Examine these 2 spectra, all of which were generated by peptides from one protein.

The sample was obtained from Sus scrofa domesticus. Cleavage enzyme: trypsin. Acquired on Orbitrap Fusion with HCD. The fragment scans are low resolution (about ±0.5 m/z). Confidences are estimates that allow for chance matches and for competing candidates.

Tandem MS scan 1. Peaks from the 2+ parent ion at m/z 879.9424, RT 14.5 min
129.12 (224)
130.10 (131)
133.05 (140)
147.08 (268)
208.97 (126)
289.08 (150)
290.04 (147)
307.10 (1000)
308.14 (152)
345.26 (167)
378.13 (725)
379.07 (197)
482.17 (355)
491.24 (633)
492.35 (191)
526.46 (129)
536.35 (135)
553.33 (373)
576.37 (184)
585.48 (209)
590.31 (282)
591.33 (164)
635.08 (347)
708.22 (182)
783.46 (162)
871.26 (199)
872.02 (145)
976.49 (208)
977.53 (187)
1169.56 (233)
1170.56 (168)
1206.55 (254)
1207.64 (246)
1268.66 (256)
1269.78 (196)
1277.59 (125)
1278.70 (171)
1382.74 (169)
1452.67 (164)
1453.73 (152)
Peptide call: KSEHATEGETVVLAC[+57.0215]K, almost certain, 99%
Ion assignments:
129.12,y1-H2O
147.08,y1
289.08,y2-H2O
307.10,y2
345.26,b3
378.13,y3
379.07,y3+i
482.17,b4
491.24,y4
492.35,y4+i
553.33,b5 or y10^2
585.48,b11^2
590.31,y5
635.08,b12^2
783.46,b7
976.49,y9
1169.56,b11
1170.56,b11+i
1206.55,y11
1268.66,b12
1269.78,b12+i
1277.59,y12
1452.67,b14
1453.73,b14+i

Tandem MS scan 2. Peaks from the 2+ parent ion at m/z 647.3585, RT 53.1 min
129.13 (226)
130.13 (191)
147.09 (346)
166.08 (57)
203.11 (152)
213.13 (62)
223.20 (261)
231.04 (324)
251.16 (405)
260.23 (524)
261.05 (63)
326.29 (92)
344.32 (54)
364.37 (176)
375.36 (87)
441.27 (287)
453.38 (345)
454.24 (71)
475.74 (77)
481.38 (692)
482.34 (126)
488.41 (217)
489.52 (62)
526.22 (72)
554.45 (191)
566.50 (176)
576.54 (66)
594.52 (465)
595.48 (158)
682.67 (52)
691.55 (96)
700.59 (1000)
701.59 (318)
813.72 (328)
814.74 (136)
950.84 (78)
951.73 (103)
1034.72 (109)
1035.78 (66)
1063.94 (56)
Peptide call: TELHIPDLDLK, almost certain, 99%
Ion assignments:
129.13,y1-H2O
147.09,y1
203.11,a2
213.13,b2-H2O
231.04,b2
260.23,y2
326.29,b3-H2O
344.32,b3
375.36,y3
453.38,a4
481.38,b4
482.34,b4+i
488.41,y4
489.52,y4+i
566.50,a5
576.54,b5-H2O
594.52,b5
595.48,b5+i
682.67,y6-H2O
691.55,b6
700.59,y6
701.59,y6+i
813.72,y7
814.74,y7+i
950.84,y8
1034.72,b9
1035.78,b9+i
1063.94,y9

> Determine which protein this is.
Basigin (BSG, A0A0B8RT65).

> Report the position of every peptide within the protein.
KSEHATEGETVVLACK (112-127), TELHIPDLDLK (167-177).

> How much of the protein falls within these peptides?
Residues covered: 27; residues in the protein: 269; coverage: 10%.